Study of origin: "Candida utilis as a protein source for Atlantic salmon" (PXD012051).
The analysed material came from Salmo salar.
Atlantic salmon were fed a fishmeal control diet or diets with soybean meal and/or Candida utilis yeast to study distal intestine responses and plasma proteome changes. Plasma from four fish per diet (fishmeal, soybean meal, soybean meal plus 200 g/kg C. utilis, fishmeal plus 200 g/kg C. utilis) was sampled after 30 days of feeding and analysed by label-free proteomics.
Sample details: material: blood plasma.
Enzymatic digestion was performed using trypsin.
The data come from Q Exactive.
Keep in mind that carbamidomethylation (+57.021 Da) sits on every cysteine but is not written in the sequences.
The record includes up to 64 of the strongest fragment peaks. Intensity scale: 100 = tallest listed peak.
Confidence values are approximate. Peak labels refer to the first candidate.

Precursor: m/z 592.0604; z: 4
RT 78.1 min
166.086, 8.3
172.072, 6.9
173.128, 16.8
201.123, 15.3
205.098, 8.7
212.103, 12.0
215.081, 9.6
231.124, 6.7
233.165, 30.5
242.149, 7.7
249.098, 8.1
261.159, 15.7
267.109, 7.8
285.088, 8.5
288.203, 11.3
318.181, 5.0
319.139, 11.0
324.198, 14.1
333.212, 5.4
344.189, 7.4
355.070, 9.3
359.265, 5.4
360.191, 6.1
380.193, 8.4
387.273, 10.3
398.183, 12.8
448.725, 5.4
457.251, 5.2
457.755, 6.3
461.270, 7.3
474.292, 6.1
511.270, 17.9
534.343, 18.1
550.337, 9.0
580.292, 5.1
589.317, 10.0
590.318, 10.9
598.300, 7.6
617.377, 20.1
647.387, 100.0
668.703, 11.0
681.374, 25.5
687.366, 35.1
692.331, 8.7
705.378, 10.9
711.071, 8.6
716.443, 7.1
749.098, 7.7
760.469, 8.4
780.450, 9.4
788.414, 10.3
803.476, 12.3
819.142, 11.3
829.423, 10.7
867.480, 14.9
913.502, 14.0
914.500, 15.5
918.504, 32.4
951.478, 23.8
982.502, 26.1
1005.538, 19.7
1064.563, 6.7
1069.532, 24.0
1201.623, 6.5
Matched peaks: y3 +SVK at 333.21, y4 +Q at 461.27, y5 +E at 590.32, y6 +P at 687.37, y6++ at 344.19, y7 +T at 788.41, y8 +Y at 951.48, y9 +I at 1064.56, y10 +H at 1201.62, b2 +NG at 172.07, b3 +F at 319.14
Proposed peptides:
1. NGFLFIQTDKHIYTPEQSVK, probability 0.99
Precursor mass error: +0.5 ppm | Intensity explained: 15% | Bonds covered: 10 of 19 | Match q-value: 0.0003 | Protein's organism: Salmo salar